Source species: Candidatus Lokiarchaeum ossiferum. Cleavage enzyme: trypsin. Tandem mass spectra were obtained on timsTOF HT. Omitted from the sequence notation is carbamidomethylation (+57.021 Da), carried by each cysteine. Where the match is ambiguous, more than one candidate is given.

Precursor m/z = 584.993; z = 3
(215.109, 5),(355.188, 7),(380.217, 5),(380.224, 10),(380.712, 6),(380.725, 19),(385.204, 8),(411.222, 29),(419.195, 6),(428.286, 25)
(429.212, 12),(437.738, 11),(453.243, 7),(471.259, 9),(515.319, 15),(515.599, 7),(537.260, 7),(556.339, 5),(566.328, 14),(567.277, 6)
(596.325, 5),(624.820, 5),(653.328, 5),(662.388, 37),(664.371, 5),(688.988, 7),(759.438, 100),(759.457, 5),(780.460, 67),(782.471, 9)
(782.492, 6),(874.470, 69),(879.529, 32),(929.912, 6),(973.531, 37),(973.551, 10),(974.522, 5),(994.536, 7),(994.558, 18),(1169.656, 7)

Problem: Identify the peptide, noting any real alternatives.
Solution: KAPSSIPVVDPFSPALK (confidence 0.90)

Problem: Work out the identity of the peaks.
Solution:
380.224  y7 2+
411.222  internal PVVD
428.286  y4
429.212  internal PFSP
437.738  y8 2+
453.243  b5-H2O
471.259  b5
515.319  y5
566.328  b6-H2O
662.388  y6
664.371  b7-NH3
759.438  y7
780.460  b8
874.470  y8
879.529  b9
973.531  y9
994.558  b10
1169.656  y11

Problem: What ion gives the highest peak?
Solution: m/z 759.438: y7, the last 7 residues (PFSPALK), charge 1+.

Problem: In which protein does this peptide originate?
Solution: Transcription regulator TrmB N-terminal domain-containing protein (NEF87_000855, A0ABY6HMF9), residues 696 to 712.

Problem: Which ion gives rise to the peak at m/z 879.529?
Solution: The peak at m/z 879.529 is assigned to b9, which represents the first 9 residues (KAPSSIPVV), charge 1+.

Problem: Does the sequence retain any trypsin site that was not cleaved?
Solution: 1, on the C-terminal side of K1.